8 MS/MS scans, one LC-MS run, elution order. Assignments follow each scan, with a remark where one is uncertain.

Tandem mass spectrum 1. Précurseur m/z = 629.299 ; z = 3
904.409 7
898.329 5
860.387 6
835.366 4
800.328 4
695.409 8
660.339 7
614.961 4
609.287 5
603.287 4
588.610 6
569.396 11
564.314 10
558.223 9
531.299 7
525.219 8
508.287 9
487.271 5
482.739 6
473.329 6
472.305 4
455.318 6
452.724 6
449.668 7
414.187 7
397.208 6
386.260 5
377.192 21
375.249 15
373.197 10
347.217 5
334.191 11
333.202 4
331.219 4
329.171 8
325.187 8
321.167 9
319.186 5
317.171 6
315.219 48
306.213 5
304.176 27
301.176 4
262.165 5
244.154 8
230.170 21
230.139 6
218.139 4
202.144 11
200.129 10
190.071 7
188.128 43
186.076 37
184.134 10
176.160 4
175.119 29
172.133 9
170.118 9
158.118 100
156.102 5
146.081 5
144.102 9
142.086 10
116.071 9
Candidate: [TMT6plex]-TAEEEDEADPK[TMT6plex]R with a calcium ion in place of two protons (+37.947 Da) (unlocalised)
Match confidence: 90%
Could also be: nothing close
Protein: Parathymosin (Ptms, Q9D0J8)
Taxon: Mus musculus
Observed mass: 1884.875 Da
Identified fragments: 175.119 y1 +R, 315.219 y3^2+ +PK[TMT6plex], 331.219 b1 +[TMT6plex]-T, 531.299 b3 +AE, 660.339 b4 +E, 904.409 b6 +ED, 482.739 y6-18^2+, 230.170 intact tag

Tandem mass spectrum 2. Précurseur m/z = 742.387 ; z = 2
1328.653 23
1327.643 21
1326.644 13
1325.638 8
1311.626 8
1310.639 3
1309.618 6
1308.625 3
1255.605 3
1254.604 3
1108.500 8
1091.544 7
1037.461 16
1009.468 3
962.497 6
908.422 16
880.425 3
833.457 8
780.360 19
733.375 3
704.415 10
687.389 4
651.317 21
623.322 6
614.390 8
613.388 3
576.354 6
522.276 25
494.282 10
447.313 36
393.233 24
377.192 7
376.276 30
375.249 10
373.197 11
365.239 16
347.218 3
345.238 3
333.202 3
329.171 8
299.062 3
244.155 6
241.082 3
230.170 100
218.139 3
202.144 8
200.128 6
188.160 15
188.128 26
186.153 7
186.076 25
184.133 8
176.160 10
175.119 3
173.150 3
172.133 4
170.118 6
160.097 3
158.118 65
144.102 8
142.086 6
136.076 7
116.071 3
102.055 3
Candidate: [TMT6plex]-YEEEQEAK[TMT6plex]
Match confidence: 99%
Could also be: nothing close
Calculated monoisotopic mass: 1482.7608 Da
Share of listed intensity explained: 51%
Observed mass: 1482.759 Da
Peptide ends: one end was not made by the enzyme
Identified fragments: 376.276 y1 +K[TMT6plex], 447.313 y2 +A, 576.354 y3 +E, 704.415 y4 +Q, 833.457 y5 +E, 962.497 y6 +E, 1091.544 y7 +E, 393.233 b1 +[TMT6plex]-Y, 522.276 b2 +E, 651.317 b3 +E, 780.360 b4 +E, 908.422 b5 +Q, 1037.461 b6 +E, 1108.500 b7 +A, 687.389 y4-17, 365.239 a1, 494.282 a2, 623.322 a3, 880.425 a5, 1009.468 a6, 733.375 precursor-18^2+, 102.055 imm(E), 136.076 imm(Y), 230.170 intact tag

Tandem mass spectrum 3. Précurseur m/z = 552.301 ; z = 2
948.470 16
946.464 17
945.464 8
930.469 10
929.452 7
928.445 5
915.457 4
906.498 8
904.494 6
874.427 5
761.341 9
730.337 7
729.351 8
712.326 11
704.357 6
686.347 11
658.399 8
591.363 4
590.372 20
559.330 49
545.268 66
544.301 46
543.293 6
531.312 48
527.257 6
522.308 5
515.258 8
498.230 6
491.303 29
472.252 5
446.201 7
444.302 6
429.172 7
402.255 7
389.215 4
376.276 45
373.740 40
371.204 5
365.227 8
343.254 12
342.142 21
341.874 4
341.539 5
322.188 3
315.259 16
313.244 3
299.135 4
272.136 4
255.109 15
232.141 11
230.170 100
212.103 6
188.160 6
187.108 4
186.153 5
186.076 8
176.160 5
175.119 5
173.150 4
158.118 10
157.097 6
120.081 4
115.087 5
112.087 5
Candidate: [TMT6plex]-ITDVSSD[Dehydrated]R
Match confidence: 90%
Could also be: nothing close
Calculated monoisotopic mass: 1102.5821 Da
Share of listed intensity explained: 41%
Protein: Titin (Ttn, A2ASS6)
Taxon: Mus musculus
Observed mass: 1102.587 Da
Identified fragments: 175.119 y1 +R, 272.136 y2 +D[Dehydrated], 446.201 y4 +SS, 545.268 y5 +V, 761.341 y7 +TD, 343.254 b1 +[TMT6plex]-I, 444.302 b2 +T, 559.330 b3 +D, 658.399 b4 +V, 255.109 y2-17, 342.142 y3-17, 429.172 y4-17, 527.257 y5-18, 315.259 a1, 543.293 precursor-18^2+, 112.087 imm(R-17), 230.170 intact tag

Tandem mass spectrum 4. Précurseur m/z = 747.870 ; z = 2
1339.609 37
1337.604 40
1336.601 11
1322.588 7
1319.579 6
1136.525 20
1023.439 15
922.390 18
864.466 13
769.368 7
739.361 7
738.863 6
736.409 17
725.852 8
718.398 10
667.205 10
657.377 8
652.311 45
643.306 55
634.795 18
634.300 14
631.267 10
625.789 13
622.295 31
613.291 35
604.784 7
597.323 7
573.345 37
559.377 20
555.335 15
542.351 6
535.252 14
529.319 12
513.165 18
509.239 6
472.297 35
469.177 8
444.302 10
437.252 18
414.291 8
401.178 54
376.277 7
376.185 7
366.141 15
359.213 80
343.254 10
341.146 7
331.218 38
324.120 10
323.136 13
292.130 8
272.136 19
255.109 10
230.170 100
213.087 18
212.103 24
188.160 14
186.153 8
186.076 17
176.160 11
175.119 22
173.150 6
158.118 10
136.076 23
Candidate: [TMT6plex]-ELTYQTEED[Dehydrated]R
Match confidence: 90%
Could also be: nothing close
Calculated monoisotopic mass: 1493.7201 Da
Share of listed intensity explained: 46%
Observed mass: 1493.725 Da
Identified fragments: 175.119 y1 +R, 272.136 y2 +D[Dehydrated], 401.178 y3 +E, 631.267 y5 +TE, 922.390 y7 +YQ, 1023.439 y8 +T, 1136.525 y9 +L, 359.213 b1 +[TMT6plex]-E, 472.297 b2 +L, 573.345 b3 +T, 736.409 b4 +Y, 864.466 b5 +Q, 255.109 y2-17, 555.335 b3-18, 718.398 b4-18, 331.218 a1, 444.302 a2, 738.863 precursor-18^2+, 739.361 precursor-17^2+, 136.076 imm(Y), 230.170 intact tag

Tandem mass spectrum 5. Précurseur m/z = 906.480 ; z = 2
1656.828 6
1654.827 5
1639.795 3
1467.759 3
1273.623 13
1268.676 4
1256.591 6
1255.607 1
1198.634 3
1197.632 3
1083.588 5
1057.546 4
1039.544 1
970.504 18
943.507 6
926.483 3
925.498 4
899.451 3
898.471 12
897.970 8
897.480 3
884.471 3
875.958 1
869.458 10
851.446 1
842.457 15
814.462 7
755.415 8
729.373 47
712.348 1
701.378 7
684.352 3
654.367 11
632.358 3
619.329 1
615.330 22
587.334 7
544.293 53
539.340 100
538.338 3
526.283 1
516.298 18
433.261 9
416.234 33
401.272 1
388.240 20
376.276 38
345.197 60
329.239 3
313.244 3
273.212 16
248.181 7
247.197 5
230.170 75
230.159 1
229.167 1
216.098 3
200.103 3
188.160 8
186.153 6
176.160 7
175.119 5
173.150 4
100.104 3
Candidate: [TMT6plex]-DAQANITNTN[Deamidated]YK[TMT6plex]
Match confidence: 99%
Could also be: nothing close
Calculated monoisotopic mass: 1810.9467 Da
Share of listed intensity explained: 85%
Protein: Nebulin (Neb, A0A571BF58)
Taxon: Mus musculus
Observed mass: 1810.945 Da
Identified fragments: 376.276 y1 +K[TMT6plex], 539.340 y2 +Y, 654.367 y3 +N[Deamidated], 755.415 y4 +T, 869.458 y5 +N, 970.504 y6 +T, 1083.588 y7 +I, 1197.632 y8 +N, 1268.676 y9 +A, 1467.759 y11 +AQ, 345.197 b1 +[TMT6plex]-D, 416.234 b2 +A, 544.293 b3 +Q, 615.330 b4 +A, 729.373 b5 +N, 842.457 b6 +I, 943.507 b7 +T, 1057.546 b8 +N, 1273.623 b10 +TN[Deamidated], 851.446 y5-18, 526.283 b3-18, 712.348 b5-17, 925.498 b7-18, 926.483 b7-17, 1039.544 b8-18, 1255.607 b10-18, 1256.591 b10-17, 388.240 a2, 516.298 a3, 587.334 a4, 701.378 a5, 814.462 a6, 897.480 precursor-18^2+, 897.970 precursor-17^2+, 200.103 int(AQ), 216.098 int(TN), 230.170 intact tag, 898.471 precursor-17^2+ isotope, 1198.634 y8 isotope

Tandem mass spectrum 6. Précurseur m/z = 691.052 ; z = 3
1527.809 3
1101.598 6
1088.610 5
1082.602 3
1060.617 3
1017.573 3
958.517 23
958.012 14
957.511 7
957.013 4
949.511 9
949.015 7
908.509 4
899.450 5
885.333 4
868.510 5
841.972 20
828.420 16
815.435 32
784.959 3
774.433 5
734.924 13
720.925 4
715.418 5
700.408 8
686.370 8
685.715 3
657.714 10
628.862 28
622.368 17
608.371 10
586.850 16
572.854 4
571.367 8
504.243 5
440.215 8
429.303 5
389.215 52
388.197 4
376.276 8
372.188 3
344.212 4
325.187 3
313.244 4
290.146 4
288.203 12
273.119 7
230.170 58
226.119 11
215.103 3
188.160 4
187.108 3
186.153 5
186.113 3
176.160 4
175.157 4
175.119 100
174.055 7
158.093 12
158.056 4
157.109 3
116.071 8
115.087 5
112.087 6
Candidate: [TMT6plex]-LK[Succinyl]EDK[TMT6plex]APQVDVDR
Match confidence: 85%
Could also be: something unlisted, probability 15%
Calculated monoisotopic mass: 2070.1363 Da
Share of listed intensity explained: 70%
Observed mass: 2070.134 Da
Identified fragments: 175.119 y1 +R, 290.146 y2 +D, 389.215 y3 +V, 504.243 y4 +D, 828.420 y7 +PQV, 899.450 y8 +A, 628.862 y9^2+ +K[TMT6plex], 686.370 y10^2+ +D, 571.367 b2 +[TMT6plex]-LK[Succinyl], 700.408 b3 +E, 815.435 b4 +D, 586.850 b5^2+ +K[TMT6plex], 622.368 b6^2+ +A, 734.924 b8^2+ +PQ, 841.972 b10^2+ +VD, 949.015 b12^2+ +VD, 157.109 y1-18, 158.093 y1-17, 273.119 y2-17, 372.188 y3-17, 187.108 int(VD-28), 215.103 int(VD), 226.119 int(PQ), 325.187 int(PQV), 429.303 int(K[TMT6plex]A), 440.215 int(PQVD), 112.087 imm(R-17), 230.170 intact tag, 949.511 b12^2+ isotope

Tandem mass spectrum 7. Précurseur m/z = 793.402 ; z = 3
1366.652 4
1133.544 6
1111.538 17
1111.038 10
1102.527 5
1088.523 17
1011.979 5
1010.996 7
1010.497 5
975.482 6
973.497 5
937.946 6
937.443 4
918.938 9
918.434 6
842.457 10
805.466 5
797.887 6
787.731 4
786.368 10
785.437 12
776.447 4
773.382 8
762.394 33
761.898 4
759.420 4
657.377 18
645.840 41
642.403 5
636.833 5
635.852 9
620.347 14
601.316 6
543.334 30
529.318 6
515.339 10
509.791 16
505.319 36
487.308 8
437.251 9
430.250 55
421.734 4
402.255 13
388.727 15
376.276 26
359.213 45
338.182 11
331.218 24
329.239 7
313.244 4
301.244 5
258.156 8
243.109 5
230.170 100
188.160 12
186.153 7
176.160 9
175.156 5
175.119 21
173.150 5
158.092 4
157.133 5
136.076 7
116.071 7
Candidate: [TMT6plex]-EAINQGMDE[Methyl]ELERDEK[TMT6plex]
Match confidence: 40%
Could also be: [TMT6plex]-EAINQGMDEE[Methyl]LERDEK[TMT6plex], probability 40%; something unlisted, probability 20%
The site of the modification is ambiguous.
Protein: Pyruvate dehydrogenase E1 component subunit beta, mitochondrial (Pdhb, Q9D051)
Taxon: Mus musculus
Observed mass: 2377.184 Da
Identified fragments for the leading candidate: 376.276 y1 +K[TMT6plex], 505.319 y2 +E, 620.347 y3 +D, 776.447 y4 +R, 388.727 y4^2+, 509.791 y6^2+ +LE, 645.840 y8^2+ +E[Methyl]E, 918.434 y13^2+, 1010.497 y15^2+ +AI, 359.213 b1 +[TMT6plex]-E, 430.250 b2 +A, 543.334 b3 +I, 657.377 b4 +N, 785.437 b5 +Q, 842.457 b6 +G, 973.497 b7 +M, 1088.523 b8 +D, 937.443 b14^2+, 487.308 y2-18, 759.420 y4-17, 636.833 y8-18^2+, 331.218 a1, 402.255 a2, 515.339 a3, 787.731 precursor-17^3+, 243.109 int(NQ), 230.170 intact tag, 918.938 y13^2+ isotope, 937.946 b14^2+ isotope, 1010.996 y15^2+ isotope

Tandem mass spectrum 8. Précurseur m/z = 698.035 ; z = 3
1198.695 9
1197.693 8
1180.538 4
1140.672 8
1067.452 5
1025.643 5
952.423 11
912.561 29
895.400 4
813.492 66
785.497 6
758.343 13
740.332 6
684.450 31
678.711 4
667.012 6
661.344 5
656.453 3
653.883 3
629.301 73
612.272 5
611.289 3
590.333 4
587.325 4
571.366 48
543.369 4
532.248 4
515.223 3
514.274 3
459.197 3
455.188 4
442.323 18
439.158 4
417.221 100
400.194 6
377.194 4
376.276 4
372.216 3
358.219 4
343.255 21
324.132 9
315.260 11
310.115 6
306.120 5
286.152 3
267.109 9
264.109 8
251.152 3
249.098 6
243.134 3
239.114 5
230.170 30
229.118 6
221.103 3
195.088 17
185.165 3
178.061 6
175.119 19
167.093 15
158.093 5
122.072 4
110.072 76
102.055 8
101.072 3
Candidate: [TMT6plex]-LVELEVLDGHEPDGGQR
Match confidence: 99%
Could also be: nothing close
Calculated monoisotopic mass: 2091.0799 Da
Share of listed intensity explained: 91%
Protein: Acyl-coenzyme A thioesterase 2, mitochondrial (Acot2, Q9QYR9)
Taxon: Mus musculus
Observed mass: 2091.083 Da
Peptide ends: one end was not made by the enzyme
Identified fragments: 175.119 y1 +R, 417.221 y4 +GGQ, 532.248 y5 +D, 629.301 y6 +P, 758.343 y7 +E, 895.400 y8 +H, 952.423 y9 +G, 1067.452 y10 +D, 1180.538 y11 +L, 343.255 b1 +[TMT6plex]-L, 442.323 b2 +V, 571.366 b3 +E, 684.450 b4 +L, 813.492 b5 +E, 912.561 b6 +V, 1025.643 b7 +L, 1140.672 b8 +D, 1197.693 b9 +G, 158.093 y1-17, 286.152 y2-17, 400.194 y4-17, 515.223 y5-17, 611.289 y6-18, 612.272 y6-17, 740.332 y7-18, 315.260 a1, 543.369 a3, 656.453 a4, 785.497 a5, 167.093 int(GH-28), 195.088 int(GH), 229.118 int(VE), 239.114 int(HE-28), 243.134 int(EL), 249.098 int(HE-18), 267.109 int(HE), 306.120 int(GHE-18), 310.115 int(DGH), 324.132 int(GHE), 439.158 int(DGHE), 455.188 int(PDGGQ), 101.072 imm(Q), 102.055 imm(E), 110.072 imm(H), 230.170 intact tag, 1198.695 b9 isotope

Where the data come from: The specimen is from Mus musculus. Sample conditions: strain: C57BL/6 background; material: tibialis anterior muscle; health: mixed: healthy and Duchenne muscular dystrophy models; time: 16 weeks of age; multiplexed genotypes: wild type, mdx, mdx52 (3 mice each); fraction: IEF fraction 24. Protein digestion was performed with trypsin. Instrument used: Q Exactive. Fragmentation used: HCD.